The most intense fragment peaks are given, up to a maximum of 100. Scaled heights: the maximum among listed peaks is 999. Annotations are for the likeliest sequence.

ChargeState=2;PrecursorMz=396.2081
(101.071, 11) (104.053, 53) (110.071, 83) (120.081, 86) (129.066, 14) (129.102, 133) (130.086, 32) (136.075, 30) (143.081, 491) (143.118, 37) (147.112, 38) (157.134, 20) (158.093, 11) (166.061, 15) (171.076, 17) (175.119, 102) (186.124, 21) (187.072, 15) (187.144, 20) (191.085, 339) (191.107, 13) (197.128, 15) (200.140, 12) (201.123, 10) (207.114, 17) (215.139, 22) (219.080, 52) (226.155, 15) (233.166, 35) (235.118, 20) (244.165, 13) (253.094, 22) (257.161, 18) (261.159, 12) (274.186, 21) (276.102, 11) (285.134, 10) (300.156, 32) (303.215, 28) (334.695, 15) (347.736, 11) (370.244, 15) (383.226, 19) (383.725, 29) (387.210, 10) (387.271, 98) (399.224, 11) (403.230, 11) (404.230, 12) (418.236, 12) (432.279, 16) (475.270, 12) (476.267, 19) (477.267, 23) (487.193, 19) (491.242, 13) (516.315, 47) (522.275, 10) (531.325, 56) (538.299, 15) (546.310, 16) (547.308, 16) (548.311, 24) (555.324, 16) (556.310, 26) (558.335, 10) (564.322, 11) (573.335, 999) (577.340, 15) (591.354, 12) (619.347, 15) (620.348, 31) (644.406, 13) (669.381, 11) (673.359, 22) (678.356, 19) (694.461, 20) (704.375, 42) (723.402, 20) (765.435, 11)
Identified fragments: 175.119 y1; 274.186 y2; 387.271 y3; 516.315 y4; 573.335 y5; 704.375 y6; 219.080 b2; 276.102 b3; 158.093 y1-NH3; 257.161 y2-NH3; 370.244 y3-NH3; 555.324 y5-H2O; 556.310 y5-NH3; 191.085 a2; 187.072 int GE; 300.156 int GEL; 399.224 int GELV; 104.053 imm. M
Possible identities:
1. SMGELVR (99%)
Mods: none
Precursor mass error: +1.2 ppm
Backbone bonds with an ion: 6 of 6
From protein: Aminotransferase class I and II (Amuc_1487, B2UL36)
Residues whose order the peaks leave open: none

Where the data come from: The sample originates from Akkermansia muciniphila ATCC BAA-835. Experimental condition: strain: MucT (ATCC BAA-835); material: cells; medium: basal medium; treatment: vehicle control; time: 21 h. The peptides come from proteins digested with trypsin. Fragmentation by HCD; spectra measured on Orbitrap Exploris 480.